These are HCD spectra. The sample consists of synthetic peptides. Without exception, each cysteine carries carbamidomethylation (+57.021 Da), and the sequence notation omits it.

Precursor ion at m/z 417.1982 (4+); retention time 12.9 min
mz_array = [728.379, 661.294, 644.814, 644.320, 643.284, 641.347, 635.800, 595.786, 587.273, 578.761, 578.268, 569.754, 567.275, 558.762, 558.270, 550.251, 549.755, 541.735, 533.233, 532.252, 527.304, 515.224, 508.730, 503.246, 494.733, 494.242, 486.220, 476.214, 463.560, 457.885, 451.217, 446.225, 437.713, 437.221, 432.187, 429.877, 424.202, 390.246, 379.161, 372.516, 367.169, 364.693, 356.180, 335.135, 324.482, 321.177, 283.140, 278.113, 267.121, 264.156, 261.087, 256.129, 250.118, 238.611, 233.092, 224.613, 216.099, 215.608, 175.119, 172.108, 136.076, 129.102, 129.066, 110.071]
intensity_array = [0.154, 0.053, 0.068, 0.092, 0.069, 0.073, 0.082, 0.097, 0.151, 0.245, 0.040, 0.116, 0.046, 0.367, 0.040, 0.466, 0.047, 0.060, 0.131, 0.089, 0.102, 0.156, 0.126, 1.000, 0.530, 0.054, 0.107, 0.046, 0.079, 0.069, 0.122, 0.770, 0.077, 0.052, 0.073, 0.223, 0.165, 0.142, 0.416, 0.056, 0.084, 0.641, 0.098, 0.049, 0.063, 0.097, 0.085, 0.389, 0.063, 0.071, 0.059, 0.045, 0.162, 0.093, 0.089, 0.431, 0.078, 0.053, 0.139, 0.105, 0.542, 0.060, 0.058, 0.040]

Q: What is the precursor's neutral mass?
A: 1664.764 Da, the result of (m/z minus 1.00728) times 4.

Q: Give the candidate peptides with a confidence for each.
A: YNTPGQNYSNHSKR - 99%

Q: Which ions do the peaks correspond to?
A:
175.119	y1
390.246	y3
527.304	y4
264.156	y4 2+
641.347	y5
321.177	y5 2+
728.379	y6
364.693	y6 2+
446.225	y7 2+
503.246	y8 2+
567.275	y9 2+
595.786	y10 2+
429.877	y11 3+
463.560	y12 3+
278.113	b2
379.161	b3
476.214	b4
533.233	b5
661.294	b6
356.180	y6-NH3 2+
437.221	y7-H2O 2+
437.713	y7-NH3 2+
494.242	y8-H2O 2+
494.733	y8-NH3 2+
558.270	y9-H2O 2+
558.762	y9-NH3 2+
587.273	y10-NH3 2+
635.800	y11-NH3 2+
261.087	b2-NH3
515.224	b5-H2O
643.284	b6-H2O
250.118	a2
216.099	internal NT
256.129	internal TPG
283.140	internal PGQ
110.071	imm H
136.076	imm Y

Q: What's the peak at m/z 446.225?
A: The identity of the m/z 446.225 peak is y7 2+: the last 7 residues (YSNHSKR), charge 2+.